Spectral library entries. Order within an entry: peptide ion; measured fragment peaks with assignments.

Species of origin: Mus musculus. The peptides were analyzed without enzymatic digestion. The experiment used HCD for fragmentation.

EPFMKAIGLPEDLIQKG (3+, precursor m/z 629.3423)
114.055  3, 120.081  18 F immonium, 129.103  45, 130.050  2, 136.076  2
143.118  10 int(IG-28), 147.077  5, 157.134  2 int(AI-28), 171.113  4 int(IG), 179.049  2
181.097  4, 184.074  8, 184.170  4, 185.129  2 int(AI), 187.108  5 y2-17
199.108  21 a2, 201.124  3 int(DL-28), 204.135  31 y2, 208.181  8, 209.092  6 b2-18
222.124  2, 227.103  22 b2, 229.119  5 int(DL), 234.178  2, 239.151  11
240.135  21, 242.150  12 int(IQ), 256.166  3, 257.161  8 int(QK), 260.143  2 int(MK)
284.161  2, 296.143  3, 308.091  2, 314.183  10 y3-18, 315.167  15 y3-17
325.224  4, 327.239  4, 328.166  8, 332.193  14 y3, 342.130  36 int(PED)
342.203  5 int(DLI), 355.234  9 int(LIQ), 356.161  11 b3-18, 358.161  3 int(EDL), 370.245  21 int(IQK)
386.215  3, 411.203  14, 427.219  8, 441.241  5 y8-18^2, 441.731  6 y8-17^2
445.278  10 y4, 450.246  100 y8^2, 453.162  3, 455.214  29 int(LPED), 455.334  3
459.206  2, 470.261  2 int(DLIQ), 483.330  22 int(LIQK), 487.202  6 b4-18, 501.286  13
504.228  5, 540.304  8, 558.362  8 y5, 568.298  15 int(PEDLI), 583.273  2
585.325  2, 614.370  9, 615.297  4 b5-18, 648.355  7, 654.308  2
668.324  6, 672.318  3, 673.389  17 y6, 678.346  3, 686.334  13 b6-18
696.357  11 int(PEDLIQ), 726.941  3, 742.953  3, 743.355  6, 754.396  3
761.439  5, 784.423  2 y7-18, 785.401  4 y7-17, 791.463  3, 799.418  6 b7-18
799.472  2, 799.975  9, 802.431  13 y7, 811.418  2, 824.452  5
828.444  5, 838.429  3, 856.440  26 b8-18, 885.028  2, 899.484  44 y8
941.529  4, 951.513  3, 969.524  9 b9-18, 987.534  2 b9, 1069.590  2 y10
Match confidence: high, 99%

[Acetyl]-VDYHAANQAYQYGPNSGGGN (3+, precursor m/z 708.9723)
110.072  5 H immonium, 114.092  10 a1, 119.050  4, 120.081  21, 122.028  4
130.050  15, 133.061  35 y1, 136.076  51 Y immonium, 142.087  10 b1, 145.061  15
151.112  10, 155.071  8, 162.022  23, 167.071  6, 173.056  12 y2-17
174.095  30, 177.033  11, 177.128  4, 179.049  75, 181.098  4
184.074  23, 184.170  8, 190.083  11 y2, 193.086  9, 199.072  4
201.124  5, 202.090  46, 211.097  3, 212.103  10, 220.093  5
229.119  6 a2, 231.044  3, 232.137  3, 233.060  19, 235.108  11
245.060  6, 245.077  11, 245.096  3, 247.103  4 y3, 251.070  4
259.112  57, 263.103  8, 269.125  5 int(GPN), 274.104  5, 277.123  43
287.143  19, 290.081  5, 291.065  3, 292.130  11, 294.182  8
299.135  4 int(PNS), 304.126  3 y4, 306.076  6, 308.092  100, 310.088  3
313.181  4, 317.154  27, 329.175  6, 331.133  12, 331.191  9
335.164  4, 347.186  10, 349.202  10, 356.157  3 int(GPNS), 358.180  4
364.198  3, 365.196  8, 367.212  4, 376.187  28, 389.175  4
391.158  5 y5, 392.146  5, 406.165  77, 407.181  4 b7^2, 415.694  5
434.196  5, 436.122  7, 445.209  4, 461.276  3, 464.207  9
470.200  4 int(PNSGGG), 471.210  14 b8^2, 506.729  8 b9^2, 545.254  3, 557.236  6 b4
585.228  4 y7-17, 602.254  9 y7, 628.274  8 b5, 642.248  3 y8-17, 659.276  9 y8
672.278  6, 699.311  10 b6, 800.334  4, 813.354  8 b7, 822.339  5 y9
941.413  15 b8, 995.424  4 b9-17, 1012.450  20 b9, 1175.515  4 b10, 1303.573  4 b11
Match confidence: high, 99%

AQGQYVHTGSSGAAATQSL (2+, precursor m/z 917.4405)
110.072  8 H immonium, 119.082  11, 129.066  7 int(GA), 132.102  29 y1, 136.062  7
136.076  8 Y immonium, 143.082  7 int(AA), 145.061  6 int(GS), 155.082  16 int(AT-18), 166.050  8
173.092  14 int(AT), 177.033  6, 179.049  11, 183.077  25 b2-17, 184.074  6
186.088  13 int(QG), 195.077  14, 198.088  16 int(QS-18), 199.072  12, 200.103  54 b2
201.124  6 y2-18, 212.103  15 int(TQ-18), 213.087  6, 216.098  21 int(QS), 219.134  19 y2
226.119  16 int(AAT-18), 230.114  100 int(TQ), 240.098  6 b3-17, 244.130  6 int(AAT), 252.109  7
257.125  11 b3, 274.151  7, 282.109  6, 283.140  22 int(ATQ-18), 297.120  6
299.135  12 int(TQS-18), 300.120  6, 301.151  12 int(ATQ), 308.091  20, 311.172  7
312.156  11, 317.146  26 int(TQS), 329.182  57 y3-18, 330.166  20 y3-17, 347.193  31 y3
349.151  6 int(GQY), 354.178  11, 370.173  7, 372.188  7 int(AATQ), 385.184  11 b4
388.183  12 int(ATQS), 430.230  16 y4-18, 431.214  12 y4-17, 448.241  21 y4, 459.220  6
501.267  10 y5-18, 519.278  7 y5, 548.247  7 b5, 558.758  6 b11^2, 587.267  7 b12^2
594.277  6, 605.268  6, 608.792  8, 613.782  8 b13-18^2, 622.787  25 b13^2
635.796  8, 644.309  9, 647.315  6 b6, 649.301  7 b14-18^2, 649.792  7 b14-17^2
658.306  26 b14^2, 665.352  6, 669.296  8, 684.819  6 b15-18^2, 693.825  14 b15^2
696.347  6, 735.343  18 b16-18^2, 740.333  7, 743.858  6, 744.351  10 b16^2
775.447  15, 784.374  17 b7, 799.372  9 b17-18^2, 834.380  6, 842.474  7
842.888  7 b18-18^2, 851.894  6 b18^2, 885.423  13 b8, 942.444  6 b9, 1029.477  8 b10
1045.471  8, 1098.499  7 b11-18, 1116.509  16 b11, 1173.532  7 b12, 1187.551  11
1244.568  29 b13, 1315.605  41 b14, 1386.643  38 b15, 1469.680  11 b16-18, 1487.690  13 b16
Match confidence: high, 99%

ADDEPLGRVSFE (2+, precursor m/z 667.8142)
100.498  2, 104.108  8, 116.071  2, 120.081  23 F immonium, 123.081  2
129.066  2, 129.103  5, 130.050  9 y1-18, 133.086  2, 136.062  4
136.076  3, 141.066  4, 145.061  11, 147.077  3, 148.061  12 y1
155.082  2, 159.077  6 a2, 159.092  2, 162.022  12, 166.087  2
169.134  2, 171.113  2, 177.033  5, 179.049  28, 183.150  7
184.074  61, 184.170  15, 185.056  3, 187.072  15 b2, 187.108  2
187.145  6, 197.129  2, 199.072  2, 201.124  2, 202.083  3
207.113  6, 211.144  5, 213.087  3, 213.124  3, 215.139  2
216.106  2, 217.082  5, 230.114  3, 231.044  2, 231.062  3
233.060  8, 235.108  6, 240.099  3, 243.134  2, 244.093  2
245.077  19, 246.091  3, 249.124  3, 258.110  4, 274.104  2 a3
277.119  4 y2-18, 284.161  7, 287.143  3, 294.182  2, 295.129  10 y2
302.099  29 b3, 308.092  29, 313.158  4, 314.208  100, 324.163  2
331.169  3, 342.129  2 int(DEP), 359.029  11, 360.104  4 int(DDE), 383.230  6
385.136  3, 403.147  6 a4, 413.131  3 b4-18, 431.141  6 b4, 436.122  3
436.216  3, 452.749  22 y8^2, 536.274  3, 552.278  2, 553.282  9
554.284  18, 554.320  2, 568.277  5, 568.313  4, 637.332  2 y5
639.431  2, 649.319  2, 649.359  3, 650.329  2, 650.356  3
650.392  3, 694.353  16 y6, 696.861  2, 807.437  9 y7, 854.402  4 b8
886.480  3 y8-18, 904.490  61 y8, 953.471  2 b9, 1040.503  4 b10, 1148.559  3 y10
Match confidence: high, 99%

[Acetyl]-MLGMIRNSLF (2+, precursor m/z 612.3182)
102.092  5, 104.054  21 M immonium, 104.108  5, 107.086  7, 109.065  9
109.102  10, 111.081  5, 113.060  5, 119.086  6, 120.081  95 F immonium
121.102  8, 123.081  13, 123.117  19, 125.097  8, 133.102  6
137.096  7, 139.076  6, 139.112  6, 145.061  6, 146.064  30 a1
147.117  6, 149.096  5, 151.112  6, 153.091  5, 155.107  4
159.117  5, 161.133  5, 162.022  9, 163.112  6, 165.128  6
166.087  100 y1, 167.107  5, 170.191  9, 171.113  17 int(LG), 173.129  7
174.059  26 b1, 179.049  24, 179.107  5, 184.074  97, 184.134  10
184.170  35, 187.148  5, 193.123  6, 202.108  6, 209.118  5
216.124  5, 233.060  6, 234.178  42, 255.218  27, 266.223  14
279.171  13 y2, 283.202  5, 284.186  7, 284.234  12, 287.143  64 b2
291.194  12, 302.154  5 int(LGM), 302.197  12, 308.092  14, 344.164  93 b3
361.249  6, 364.200  5, 372.714  15, 377.706  14, 386.711  12
399.327  5, 420.251  6, 429.256  20, 443.273  5, 453.258  6
462.268  6, 471.268  5 int(IRNS), 473.236  6 b8^2, 475.205  10 b4, 512.323  6
512.360  6, 572.220  12, 594.438  6, 619.320  4 y5-17, 631.336  8
636.348  33 y5, 641.320  17, 659.331  16, 744.390  9 b6, 744.420  11
749.432  50 y6, 754.404  13, 772.415  24, 857.505  6, 858.434  10 b7
880.472  23 y7, 885.499  14, 917.471  19 a8, 920.466  5 y8-17, 927.456  24 b8-18
937.494  97 y8, 945.466  47 b8, 1030.556  27 a9, 1050.578  17 y9, 1058.551  25 b9
Match confidence: high, 99%